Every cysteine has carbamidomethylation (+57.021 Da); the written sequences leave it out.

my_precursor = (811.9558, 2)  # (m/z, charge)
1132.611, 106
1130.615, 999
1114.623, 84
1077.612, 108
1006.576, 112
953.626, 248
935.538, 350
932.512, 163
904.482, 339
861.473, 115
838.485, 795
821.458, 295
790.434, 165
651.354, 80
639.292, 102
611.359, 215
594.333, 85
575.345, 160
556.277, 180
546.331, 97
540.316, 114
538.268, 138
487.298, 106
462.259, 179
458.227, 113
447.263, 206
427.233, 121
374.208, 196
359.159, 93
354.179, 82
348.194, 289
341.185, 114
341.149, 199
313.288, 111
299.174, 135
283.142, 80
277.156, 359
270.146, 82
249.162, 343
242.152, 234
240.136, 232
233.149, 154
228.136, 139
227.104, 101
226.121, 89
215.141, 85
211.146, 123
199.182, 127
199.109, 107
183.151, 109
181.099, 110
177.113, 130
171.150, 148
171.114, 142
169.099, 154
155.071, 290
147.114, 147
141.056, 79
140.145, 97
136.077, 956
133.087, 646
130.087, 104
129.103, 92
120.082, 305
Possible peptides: {"LYAVVTQEPIYIIT": 0.99}
Modifications: none; Theoretical neutral mass: 1621.8967 Da; Error: +0.2 ppm; Matched intensity: 28%; Organism: Homo sapiens; Neutral mass: 1621.897 Da; Cleavage: one end was not made by the enzyme; Residues whose order the peaks leave open: L1-Y2, T6-E8, P9-I10, Y11-I12, I13-T14
Interpreted peaks:
1132.611, 106 <none>
1130.615, 999 <none>
1114.623, 84 <b10>
1077.612, 108 <none>
1006.576, 112 <none>
953.626, 248 <none>
935.538, 350 <none>
932.512, 163 <none>
904.482, 339 <b8>
861.473, 115 <none>
838.485, 795 <none>
821.458, 295 <none>
790.434, 165 <none>
651.354, 80 <none>
639.292, 102 <none>
611.359, 215 <none>
594.333, 85 <none>
575.345, 160 <none>
556.277, 180 <none>
546.331, 97 <b5>
540.316, 114 <none>
538.268, 138 <none>
487.298, 106 <internal PIYI>
462.259, 179 <none>
458.227, 113 <internal VTQE>
447.263, 206 <b4>
427.233, 121 <none>
374.208, 196 <internal PIY>
359.159, 93 <internal TQE>
354.179, 82 <none>
348.194, 289 <b3>
341.185, 114 <none>
341.149, 199 <internal TQE-H2O>
313.288, 111 <none>
299.174, 135 <none>
283.142, 80 <none>
277.156, 359 <b2>
270.146, 82 <none>
249.162, 343 <a2>
242.152, 234 <none>
240.136, 232 <none>
233.149, 154 <y2>
228.136, 139 <none>
227.104, 101 <none>
226.121, 89 <none>
215.141, 85 <y2-H2O>
211.146, 123 <none>
199.182, 127 <none>
199.109, 107 <none>
183.151, 109 <none>
181.099, 110 <none>
177.113, 130 <none>
171.150, 148 <none>
171.114, 142 <none>
169.099, 154 <none>
155.071, 290 <none>
147.114, 147 <none>
141.056, 79 <none>
140.145, 97 <none>
136.077, 956 <imm(Y)>
133.087, 646 <none>
130.087, 104 <none>
129.103, 92 <none>
120.082, 305 <none>

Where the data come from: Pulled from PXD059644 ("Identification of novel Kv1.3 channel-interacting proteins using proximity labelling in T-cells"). Sample species: Homo sapiens. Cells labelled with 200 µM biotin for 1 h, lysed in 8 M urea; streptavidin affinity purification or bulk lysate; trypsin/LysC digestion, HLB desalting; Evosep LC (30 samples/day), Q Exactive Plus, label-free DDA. Sample conditions: strain: Jurkat clone E6-1; material: cells; medium: RPMI-1640 with 10% FBS. Proteolysis was carried out with trypsin. Peaks come from MaxQuant's processed lists, in which most multiply charged fragments are given as 1+.